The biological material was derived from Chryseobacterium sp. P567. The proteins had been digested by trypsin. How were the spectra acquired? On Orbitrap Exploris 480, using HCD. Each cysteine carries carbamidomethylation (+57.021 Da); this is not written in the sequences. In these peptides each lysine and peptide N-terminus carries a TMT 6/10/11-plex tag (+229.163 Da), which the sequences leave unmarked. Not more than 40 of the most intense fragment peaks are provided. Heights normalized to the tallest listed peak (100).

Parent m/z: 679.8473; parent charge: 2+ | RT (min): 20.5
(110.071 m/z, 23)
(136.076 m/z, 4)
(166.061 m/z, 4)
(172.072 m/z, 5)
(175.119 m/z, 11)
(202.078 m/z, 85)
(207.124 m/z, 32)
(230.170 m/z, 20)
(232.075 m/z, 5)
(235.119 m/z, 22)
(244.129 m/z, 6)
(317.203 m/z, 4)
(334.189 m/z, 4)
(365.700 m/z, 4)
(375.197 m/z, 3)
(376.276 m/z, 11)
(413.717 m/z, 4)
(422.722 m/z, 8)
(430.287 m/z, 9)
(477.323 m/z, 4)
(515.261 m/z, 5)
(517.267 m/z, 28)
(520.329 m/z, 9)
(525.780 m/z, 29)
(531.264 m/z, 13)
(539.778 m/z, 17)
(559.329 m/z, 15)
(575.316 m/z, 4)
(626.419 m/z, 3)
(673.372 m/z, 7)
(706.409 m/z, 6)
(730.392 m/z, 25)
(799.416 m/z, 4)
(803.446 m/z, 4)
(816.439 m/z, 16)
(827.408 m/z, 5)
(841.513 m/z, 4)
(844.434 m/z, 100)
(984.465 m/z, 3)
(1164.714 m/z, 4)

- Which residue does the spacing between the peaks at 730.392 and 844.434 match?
  The spacing comes out at 114.042. That corresponds to asparagine (N), residue mass 114.043.

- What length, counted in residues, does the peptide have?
  Peptide length = 10 residues.

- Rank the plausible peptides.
  SLENGNPHVY (confidence 99%)

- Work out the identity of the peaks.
  110.07: imm(H)
136.08: imm(Y)
230.17: tag ion
317.20: b1
334.19: int PHV
430.29: b2
515.26: y4
531.26: b8-NH3^2
539.78: b8^2
559.33: b3
673.37: b4
730.39: b5
816.44: a6
827.41: b6-NH3
844.43: b6

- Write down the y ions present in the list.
  y4.